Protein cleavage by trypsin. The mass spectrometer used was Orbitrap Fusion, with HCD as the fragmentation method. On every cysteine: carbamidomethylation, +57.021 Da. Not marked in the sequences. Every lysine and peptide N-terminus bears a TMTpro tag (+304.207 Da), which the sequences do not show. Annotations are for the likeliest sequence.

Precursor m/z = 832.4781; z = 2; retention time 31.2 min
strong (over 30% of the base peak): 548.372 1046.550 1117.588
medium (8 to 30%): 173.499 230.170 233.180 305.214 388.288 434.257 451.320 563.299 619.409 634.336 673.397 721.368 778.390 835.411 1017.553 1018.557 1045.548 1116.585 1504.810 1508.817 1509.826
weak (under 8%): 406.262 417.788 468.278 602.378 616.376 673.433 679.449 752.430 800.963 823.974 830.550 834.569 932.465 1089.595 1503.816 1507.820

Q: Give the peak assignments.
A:
y(1): 451.320
y(2): 548.372
y(3): 619.409
b(1): 434.257
b(2): 563.299
b(3): 634.336
b(4): 721.368
b(5): 778.390
b(6): 835.411
b(7): 932.465
b(8): 1045.548
b(9): 1116.585
y(3)-NH3: 602.378
a(1): 406.262
a(8): 1017.553
intact tag: 305.214
a(8) isotope: 1018.557

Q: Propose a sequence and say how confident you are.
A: EEASGGPLAPK (99%)

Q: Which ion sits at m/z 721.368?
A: That peak, m/z 721.368, is b(4): the first 4 residues (EEAS), charge 1+.

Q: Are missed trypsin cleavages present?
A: No missed cleavages.